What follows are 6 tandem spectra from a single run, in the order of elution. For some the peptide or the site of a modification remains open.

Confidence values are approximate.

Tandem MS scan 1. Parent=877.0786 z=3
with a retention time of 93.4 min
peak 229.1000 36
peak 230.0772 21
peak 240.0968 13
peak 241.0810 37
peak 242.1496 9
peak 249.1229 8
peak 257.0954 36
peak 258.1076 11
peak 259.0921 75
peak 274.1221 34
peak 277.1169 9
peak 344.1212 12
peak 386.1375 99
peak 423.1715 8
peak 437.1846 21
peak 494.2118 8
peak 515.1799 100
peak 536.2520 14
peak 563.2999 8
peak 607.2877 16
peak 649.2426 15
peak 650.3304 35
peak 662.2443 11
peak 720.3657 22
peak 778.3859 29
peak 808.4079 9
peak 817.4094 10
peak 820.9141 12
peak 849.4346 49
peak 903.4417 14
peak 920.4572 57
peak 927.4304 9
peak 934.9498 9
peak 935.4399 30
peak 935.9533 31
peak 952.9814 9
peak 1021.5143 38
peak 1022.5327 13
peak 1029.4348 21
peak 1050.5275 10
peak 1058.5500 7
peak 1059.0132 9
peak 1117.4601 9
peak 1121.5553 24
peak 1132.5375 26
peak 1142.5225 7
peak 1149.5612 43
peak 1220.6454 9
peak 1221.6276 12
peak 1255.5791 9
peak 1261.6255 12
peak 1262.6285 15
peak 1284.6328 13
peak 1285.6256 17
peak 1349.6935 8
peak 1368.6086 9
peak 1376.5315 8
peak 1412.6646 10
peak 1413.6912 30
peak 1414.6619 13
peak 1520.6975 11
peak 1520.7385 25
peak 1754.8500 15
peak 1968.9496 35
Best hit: C[+39.9949]LEEFVNDNIQYAEIRPNFM[+15.9949]K - fair, 70%
Measured neutral mass: 2628.214 Da
What each peak is:
| m/z | ion |
|---|---|
| 515.1799 | b(4) |
| 386.1375 | b(3) |
| 257.0954 | b(2) |
| 229.1000 | a(2) |
| 1121.5553 | y(9) |
| 1285.6256 | y(10) isotope |
| 1754.8500 | y(14) |
| 1284.6328 | y(10) |
| 344.1212 | internal-NDN |
| 662.2443 | b(5) |
| 1050.5275 | y(8) |
| 808.4079 | y(6) |
| 934.9498 | y(15) 2+ |
| 1220.6454 | y(10)-CH4SO |
| 277.1169 | y(2)-NH3 |

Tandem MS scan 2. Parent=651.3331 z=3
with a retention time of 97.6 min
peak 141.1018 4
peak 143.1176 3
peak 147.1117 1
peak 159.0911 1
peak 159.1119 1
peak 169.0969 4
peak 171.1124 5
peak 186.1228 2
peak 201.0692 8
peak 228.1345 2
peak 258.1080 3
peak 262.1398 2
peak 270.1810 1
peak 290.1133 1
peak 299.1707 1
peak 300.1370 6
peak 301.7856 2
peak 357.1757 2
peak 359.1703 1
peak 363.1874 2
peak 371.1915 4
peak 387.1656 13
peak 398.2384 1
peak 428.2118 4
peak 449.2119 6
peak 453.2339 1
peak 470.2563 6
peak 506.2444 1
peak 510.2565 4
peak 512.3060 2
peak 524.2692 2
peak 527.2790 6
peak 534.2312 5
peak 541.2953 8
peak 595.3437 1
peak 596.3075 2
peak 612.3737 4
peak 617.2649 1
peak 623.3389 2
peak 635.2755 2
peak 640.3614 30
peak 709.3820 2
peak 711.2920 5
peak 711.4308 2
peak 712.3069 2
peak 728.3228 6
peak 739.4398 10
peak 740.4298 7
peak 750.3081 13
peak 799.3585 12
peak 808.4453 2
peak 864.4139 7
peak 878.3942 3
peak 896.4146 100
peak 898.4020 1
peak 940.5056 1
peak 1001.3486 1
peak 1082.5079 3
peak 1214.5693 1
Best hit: VAVQELVMSVPAW[+31.9898]FTDK - good, 90%
Formula: C89H138N20O27S
Explained intensity: 78%
Measured neutral mass: 1950.977 Da
What each peak is:
| m/z | ion |
|---|---|
| 896.4146 | y(7) |
| 640.3614 | b(6) |
| 750.3081 | internal-PAW[+31.9898]FTD |
| 387.1656 | internal-PAW[+31.9898] |
| 799.3585 | y(6) |
| 739.4398 | b(7) |
| 728.3228 | y(5) |
| 527.2790 | b(5) |
| 470.2563 | internal-VQEL |
| 711.2920 | y(5)-NH3 |
| 534.2312 | internal-PAW[+31.9898]F |
| 171.1124 | b(2) |
| 169.0969 | internal-PA |
| 371.1915 | internal-QEL |
| 428.2118 | internal-AVQE |
| 141.1018 | internal-PA-CO |
| 510.2565 | y(4) |
| 612.3737 | a(6) |
| 258.1080 | internal-QE |
| 1082.5079 | y(9) |
| 878.3942 | y(7)-H2O |
| 143.1176 | a(2) |
| 623.3389 | b(6)-NH3 |
| 357.1757 | internal-VQE |
| 363.1874 | y(3) |
| 228.1345 | internal-VQ |
| 262.1398 | y(2) |
| 270.1810 | b(3) |
| 290.1133 | internal-AW[+31.9898] |
| 159.0911 | imm(W) |
| 299.1707 | internal-AVQ |
| 147.1117 | y(1) |
| 398.2384 | b(4) |

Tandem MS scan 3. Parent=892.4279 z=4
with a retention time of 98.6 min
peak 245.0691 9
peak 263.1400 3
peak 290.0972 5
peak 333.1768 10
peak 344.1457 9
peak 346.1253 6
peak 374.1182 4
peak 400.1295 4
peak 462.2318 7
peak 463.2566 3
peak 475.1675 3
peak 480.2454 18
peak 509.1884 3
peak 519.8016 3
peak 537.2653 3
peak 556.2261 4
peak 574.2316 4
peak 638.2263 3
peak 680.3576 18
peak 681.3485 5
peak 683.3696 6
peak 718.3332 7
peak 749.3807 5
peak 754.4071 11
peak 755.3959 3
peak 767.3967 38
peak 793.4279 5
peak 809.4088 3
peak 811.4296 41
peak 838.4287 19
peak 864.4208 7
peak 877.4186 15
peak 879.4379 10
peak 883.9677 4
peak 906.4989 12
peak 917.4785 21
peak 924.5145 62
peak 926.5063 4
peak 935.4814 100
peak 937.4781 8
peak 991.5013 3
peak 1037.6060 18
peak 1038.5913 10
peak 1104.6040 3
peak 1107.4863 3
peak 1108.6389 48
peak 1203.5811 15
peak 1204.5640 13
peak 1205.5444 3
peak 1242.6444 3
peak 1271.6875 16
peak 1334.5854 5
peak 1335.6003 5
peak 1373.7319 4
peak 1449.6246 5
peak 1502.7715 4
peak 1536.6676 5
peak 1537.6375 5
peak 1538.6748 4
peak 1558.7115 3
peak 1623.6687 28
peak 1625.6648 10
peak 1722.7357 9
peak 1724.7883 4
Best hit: KASEGPLAGILAYTEDEVVSSDMN[-17.0265]GNPASSIFDAK - speculative, 35%; alternatively KASEGPLAGILAYTEDEVVSSDMNGN[-17.0265]PASSIFDAK - speculative, 35%
The peaks do not settle the modification site.
Measured neutral mass: 3565.682 Da
What each peak is for the first candidate:
| m/z | ion |
|---|---|
| 935.4814 | y(9) |
| 924.5145 | b(10) |
| 1108.6389 | b(12) |
| 811.4296 | b(9) |
| 767.3967 | y(7) |
| 1623.6687 | y(16) |
| 917.4785 | y(9)-H2O |
| 838.4287 | y(8) |
| 480.2454 | y(4) |
| 1037.6060 | b(11) |
| 680.3576 | y(6) |
| 1271.6875 | b(13) |
| 1203.5811 | y(12) |
| 906.4989 | b(10)-H2O |
| 754.4071 | b(8) |
| 333.1768 | y(3) |
| 1722.7357 | y(17) |
| 344.1457 | internal-DEV |
| 462.2318 | y(4)-H2O |
| 864.4208 | b(17)-H2O 2+ |
| 346.1253 | internal-TED |
| 683.3696 | b(7) |
| 1335.6003 | y(13) isotope |
| 290.0972 | internal-SSD |
| 1334.5854 | y(13) |
| 1449.6246 | y(14) |
| 749.3807 | y(7)-H2O |
| 1536.6676 | y(15) |
| 793.4279 | b(9)-H2O |
| 400.1295 | internal-MN[-17.0265]GN |
| 374.1182 | internal-EDE |
| 475.1675 | internal-TEDE |
| 509.1884 | internal-YTED |

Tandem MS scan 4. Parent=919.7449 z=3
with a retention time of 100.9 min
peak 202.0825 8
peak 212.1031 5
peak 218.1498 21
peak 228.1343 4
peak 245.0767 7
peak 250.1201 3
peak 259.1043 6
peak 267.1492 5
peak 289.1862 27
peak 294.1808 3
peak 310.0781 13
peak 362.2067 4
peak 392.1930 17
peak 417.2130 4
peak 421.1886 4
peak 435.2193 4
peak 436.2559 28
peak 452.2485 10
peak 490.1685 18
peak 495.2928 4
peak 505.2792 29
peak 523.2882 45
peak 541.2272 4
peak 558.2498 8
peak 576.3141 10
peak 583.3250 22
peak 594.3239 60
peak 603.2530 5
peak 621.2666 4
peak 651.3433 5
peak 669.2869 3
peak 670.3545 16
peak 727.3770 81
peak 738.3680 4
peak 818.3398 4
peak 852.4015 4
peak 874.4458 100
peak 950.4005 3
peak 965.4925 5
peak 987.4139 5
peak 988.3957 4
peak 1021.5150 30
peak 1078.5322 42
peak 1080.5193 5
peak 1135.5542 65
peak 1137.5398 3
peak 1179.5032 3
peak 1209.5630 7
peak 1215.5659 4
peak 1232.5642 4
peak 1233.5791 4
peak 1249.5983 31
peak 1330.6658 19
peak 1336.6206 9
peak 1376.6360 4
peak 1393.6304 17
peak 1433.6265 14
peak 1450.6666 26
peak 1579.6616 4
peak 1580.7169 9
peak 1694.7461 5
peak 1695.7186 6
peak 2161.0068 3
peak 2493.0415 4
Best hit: AAS[+79.9663]PTLAGSNLDEGGSNGGFFGSFFAAK - good, 95%
Formula: C119H174N31O43P
Explained intensity: 77%
Measured neutral mass: 2756.213 Da
What each peak is:
| m/z | ion |
|---|---|
| 874.4458 | y(8) |
| 727.3770 | y(7) |
| 1135.5542 | y(11) |
| 594.3239 | b(7)-H3PO4 |
| 523.2882 | b(6)-H3PO4 |
| 1078.5322 | y(10) |
| 1249.5983 | y(12) |
| 1021.5150 | y(9) |
| 436.2559 | y(4) |
| 289.1862 | y(3) |
| 1450.6666 | y(15) |
| 583.3250 | y(5) |
| 218.1498 | y(2) |
| 490.1685 | b(5)-H2O |
| 670.3545 | y(6) |
| 310.0781 | b(3) |
| 1336.6206 | y(13) |
| 202.0825 | internal-SN |
| 1209.5630 | b(13)-H3PO4 |
| 245.0767 | internal-DE |
| 259.1043 | internal-GSN |
| 1694.7461 | y(17) |
| 1080.5193 | b(12)-H3PO4 |
| 212.1031 | b(3)-H3PO4 |
| 603.2530 | b(6)-H2O |
| 651.3433 | b(8)-H3PO4 |
| 965.4925 | b(11)-H3PO4 |
| 621.2666 | b(6) |
| 1215.5659 | y(25)-H2O 2+ |
| 1376.6360 | y(14)-NH3 |
| 1232.5642 | y(12)-NH3 |
| 818.3398 | b(9)-H2O |
| 228.1343 | internal-NL |
| 738.3680 | b(9)-H3PO4 |
| 950.4005 | b(10) |

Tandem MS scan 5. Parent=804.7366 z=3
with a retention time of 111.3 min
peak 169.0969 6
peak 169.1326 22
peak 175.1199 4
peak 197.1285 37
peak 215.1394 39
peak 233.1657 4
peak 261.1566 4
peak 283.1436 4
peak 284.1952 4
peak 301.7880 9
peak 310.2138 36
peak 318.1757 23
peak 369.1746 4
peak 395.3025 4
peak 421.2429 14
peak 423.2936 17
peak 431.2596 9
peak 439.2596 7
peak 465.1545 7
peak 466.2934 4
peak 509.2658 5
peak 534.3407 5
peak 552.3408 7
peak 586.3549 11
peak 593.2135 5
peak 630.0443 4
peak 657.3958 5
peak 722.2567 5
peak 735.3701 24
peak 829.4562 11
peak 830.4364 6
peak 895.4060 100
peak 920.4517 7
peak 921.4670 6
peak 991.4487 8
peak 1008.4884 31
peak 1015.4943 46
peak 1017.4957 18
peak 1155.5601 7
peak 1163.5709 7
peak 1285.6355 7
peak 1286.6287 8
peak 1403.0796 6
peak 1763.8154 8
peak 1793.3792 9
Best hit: EIPVLIYAGDADFIC[+57.0215]NW[+3.9949]LGNK - tentative, 40%
Measured neutral mass: 2411.188 Da
What each peak is:
| m/z | ion |
|---|---|
| 895.4060 | y(7) |
| 215.1394 | a(2) |
| 197.1285 | internal-PV |
| 310.2138 | internal-IPV |
| 1008.4884 | y(8) |
| 735.3701 | y(6) |
| 318.1757 | y(3) |
| 169.1326 | internal-PV-CO |
| 423.2936 | internal-IPVL |
| 421.2429 | b(4)-H2O |
| 586.3549 | internal-PVLIY |
| 431.2596 | y(4) |
| 465.1545 | internal-C[+57.0215]NW[+3.9949] |
| 439.2596 | b(4) |
| 1155.5601 | y(9) |
| 552.3408 | b(5) |
| 657.3958 | internal-PVLIYA |
| 261.1566 | y(2) |

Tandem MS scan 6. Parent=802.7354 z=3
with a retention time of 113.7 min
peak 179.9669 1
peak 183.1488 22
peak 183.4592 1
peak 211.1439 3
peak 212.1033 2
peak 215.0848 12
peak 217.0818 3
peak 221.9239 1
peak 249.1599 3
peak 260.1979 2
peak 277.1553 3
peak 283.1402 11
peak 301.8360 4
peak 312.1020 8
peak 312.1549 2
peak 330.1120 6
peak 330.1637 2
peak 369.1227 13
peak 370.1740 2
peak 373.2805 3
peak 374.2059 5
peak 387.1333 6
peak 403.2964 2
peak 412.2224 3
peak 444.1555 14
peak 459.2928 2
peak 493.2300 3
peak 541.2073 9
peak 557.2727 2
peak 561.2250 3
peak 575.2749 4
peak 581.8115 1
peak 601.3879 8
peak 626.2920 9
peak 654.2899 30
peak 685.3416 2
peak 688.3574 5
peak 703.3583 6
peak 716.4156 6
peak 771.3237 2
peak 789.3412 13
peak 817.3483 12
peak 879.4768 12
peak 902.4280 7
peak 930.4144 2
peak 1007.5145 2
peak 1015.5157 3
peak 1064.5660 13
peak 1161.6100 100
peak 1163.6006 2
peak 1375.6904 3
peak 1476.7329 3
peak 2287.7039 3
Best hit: C[+39.9949]VSGGPIYITDVPGQYDLDLIK - fair, 70%
Measured neutral mass: 2405.184 Da
What each peak is:
| m/z | ion |
|---|---|
| 1161.6100 | y(10) |
| 654.2899 | b(7) |
| 183.1488 | internal-PI-CO |
| 444.1555 | b(5) |
| 1064.5660 | y(9) |
| 369.1227 | b(4)-H2O |
| 879.4768 | y(7) |
| 817.3483 | b(8) |
| 215.0848 | a(2) |
| 283.1402 | internal-PGQ |
| 541.2073 | b(6) |
| 626.2920 | a(7) |
| 601.3879 | y(5) |
| 312.1020 | b(3)-H2O |
| 330.1120 | b(3) |
| 387.1333 | b(4) |
| 716.4156 | y(6) |
| 374.2059 | internal-PIY |
| 688.3574 | y(12) 2+ |
| 249.1599 | internal-IY-CO |
| 1476.7329 | y(13) |
| 277.1553 | internal-IY |
| 493.2300 | internal-YITD |
| 211.1439 | internal-PI |
| 217.0818 | internal-TD |
| 1375.6904 | y(12) |
| 561.2250 | internal-PGQYD |
| 373.2805 | y(3) |
| 312.1549 | internal-DVP |
| 330.1637 | internal-ITD |
| 260.1979 | y(2) |
| 212.1033 | internal-GGP |

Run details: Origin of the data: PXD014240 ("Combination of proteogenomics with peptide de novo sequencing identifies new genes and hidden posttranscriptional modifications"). Sample species: Sordaria macrospora. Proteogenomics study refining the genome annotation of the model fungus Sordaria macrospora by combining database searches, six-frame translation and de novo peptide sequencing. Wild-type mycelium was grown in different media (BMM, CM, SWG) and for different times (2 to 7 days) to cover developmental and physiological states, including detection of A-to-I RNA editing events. Conditions of this sample: strain: R19027 (wild type); genotype: wild type; genome: PRJNA391581; material: mycelium; time: 7 days; medium: BMM liquid medium; method: trypsin digestion, pH 8. Protein cleavage by trypsin.